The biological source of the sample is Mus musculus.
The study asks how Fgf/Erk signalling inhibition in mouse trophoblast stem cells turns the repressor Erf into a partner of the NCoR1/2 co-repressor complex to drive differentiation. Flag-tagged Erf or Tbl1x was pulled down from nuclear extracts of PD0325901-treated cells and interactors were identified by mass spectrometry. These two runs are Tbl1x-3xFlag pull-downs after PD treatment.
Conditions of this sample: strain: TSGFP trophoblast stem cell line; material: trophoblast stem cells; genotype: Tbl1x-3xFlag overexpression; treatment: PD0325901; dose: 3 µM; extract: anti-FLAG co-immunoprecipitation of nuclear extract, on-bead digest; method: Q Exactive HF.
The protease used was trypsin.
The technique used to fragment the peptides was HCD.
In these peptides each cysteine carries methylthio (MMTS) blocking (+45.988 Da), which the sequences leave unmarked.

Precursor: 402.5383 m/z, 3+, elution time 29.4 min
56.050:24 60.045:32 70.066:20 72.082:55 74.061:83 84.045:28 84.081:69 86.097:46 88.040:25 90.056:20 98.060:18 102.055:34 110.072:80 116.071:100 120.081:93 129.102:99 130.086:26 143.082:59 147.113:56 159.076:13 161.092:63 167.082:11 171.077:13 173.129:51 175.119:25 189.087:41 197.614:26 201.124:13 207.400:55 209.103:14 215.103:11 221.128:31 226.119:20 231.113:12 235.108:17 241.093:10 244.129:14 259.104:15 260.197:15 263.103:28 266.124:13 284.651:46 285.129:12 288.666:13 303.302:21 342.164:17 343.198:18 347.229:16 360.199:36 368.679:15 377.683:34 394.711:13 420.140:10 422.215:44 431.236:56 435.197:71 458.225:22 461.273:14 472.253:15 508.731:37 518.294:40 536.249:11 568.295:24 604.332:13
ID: DKVDETGNSLK, firm, 99%
Modified residues: none
Monoisotopic mass: 1204.5935 Da
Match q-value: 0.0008
Protein: DNA topoisomerase 2-alpha (Top2a, Q01320)
Location: 276-286
Residues the ladder does not order: D1-K2, E5-T6
Peak labels: {"y1+ +K": 147.11, "y1++": 74.06, "y2+ +L": 260.20, "y3+ +S": 347.23, "y4+ +N": 461.27, "y5+ +G": 518.29, "b2+ +DK": 244.13, "b3+ +V": 343.20, "b4+ +D": 458.23, "y1-H2O+": 129.10, "y1-NH3+": 130.09, "b2-H2O+": 226.12, "b5-H2O++": 285.13, "a1+": 88.04, "GNS-H2O internal": 241.09, "GNS internal": 259.10, "Imm-S": 60.05, "Imm-V": 72.08, "Imm-E-H2O": 84.05, "Imm-K-NH3": 84.08, "Imm-L/I": 86.10, "Imm-E": 102.06}